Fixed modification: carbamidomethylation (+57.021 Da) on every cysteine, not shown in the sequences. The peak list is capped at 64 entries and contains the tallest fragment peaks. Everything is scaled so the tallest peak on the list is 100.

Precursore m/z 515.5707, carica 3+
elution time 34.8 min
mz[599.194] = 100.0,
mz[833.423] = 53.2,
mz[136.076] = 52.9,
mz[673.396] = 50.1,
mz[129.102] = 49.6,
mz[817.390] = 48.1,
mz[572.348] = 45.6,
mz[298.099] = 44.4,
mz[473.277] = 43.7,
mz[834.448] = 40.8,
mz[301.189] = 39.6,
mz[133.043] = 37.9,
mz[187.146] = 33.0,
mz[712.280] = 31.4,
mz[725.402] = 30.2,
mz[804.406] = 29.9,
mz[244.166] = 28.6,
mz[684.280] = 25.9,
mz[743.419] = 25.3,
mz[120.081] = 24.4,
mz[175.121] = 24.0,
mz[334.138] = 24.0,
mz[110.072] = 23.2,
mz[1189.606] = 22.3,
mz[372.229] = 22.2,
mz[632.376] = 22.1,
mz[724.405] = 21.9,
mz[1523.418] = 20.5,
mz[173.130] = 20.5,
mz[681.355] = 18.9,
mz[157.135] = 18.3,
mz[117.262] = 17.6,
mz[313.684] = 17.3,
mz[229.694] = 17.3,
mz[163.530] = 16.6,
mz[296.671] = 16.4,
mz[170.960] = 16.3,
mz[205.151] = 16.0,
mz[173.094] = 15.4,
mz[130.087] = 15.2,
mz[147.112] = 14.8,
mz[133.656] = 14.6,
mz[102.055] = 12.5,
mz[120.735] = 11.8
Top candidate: HCEDGICTVTAGPK (confident, 99%)
Modified residues: only the fixed ones | Elemental formula: C62H101N19O23S2 | Precursor error: +9.3 ppm | Intensity explained: 51% | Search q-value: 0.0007 | From protein: Nuclear factor NF-kappa-B p105 subunit (NFKB1, P19838) | Location: 117-130 | Precursor neutral mass: 1543.690 Da | Residues the ladder does not order: H1-C2, E3-G5
Ions assigned: [(147.112, "y_1"), (244.166, "y_2"), (301.189, "y_3"), (372.229, "y_4"), (473.277, "y_5"), (572.348, "y_6"), (673.396, "y_7"), (833.423, "y_8"), (298.099, "b_2"), (599.194, "b_5"), (712.280, "b_6"), (129.102, "y_1-H2O"), (130.087, "y_1-NH3"), (684.280, "a_6"), (173.094, "int(TA)"), (102.055, "imm E"), (110.072, "imm H"), (133.043, "imm C(cam)")]

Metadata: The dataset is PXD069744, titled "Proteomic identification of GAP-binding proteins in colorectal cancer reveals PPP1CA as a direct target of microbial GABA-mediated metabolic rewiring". The sample analysed here came from Homo sapiens. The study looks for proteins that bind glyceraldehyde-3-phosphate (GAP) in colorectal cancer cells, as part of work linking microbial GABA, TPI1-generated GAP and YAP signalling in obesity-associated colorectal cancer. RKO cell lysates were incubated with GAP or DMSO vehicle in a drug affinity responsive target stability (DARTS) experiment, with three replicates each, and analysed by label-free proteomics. Conditions of this sample: strain: RKO; material: cell lysate; health: colorectal cancer; treatment: vehicle (DMSO). Protease for the digest: trypsin. These are HCD spectra acquired on Orbitrap Fusion Lumos.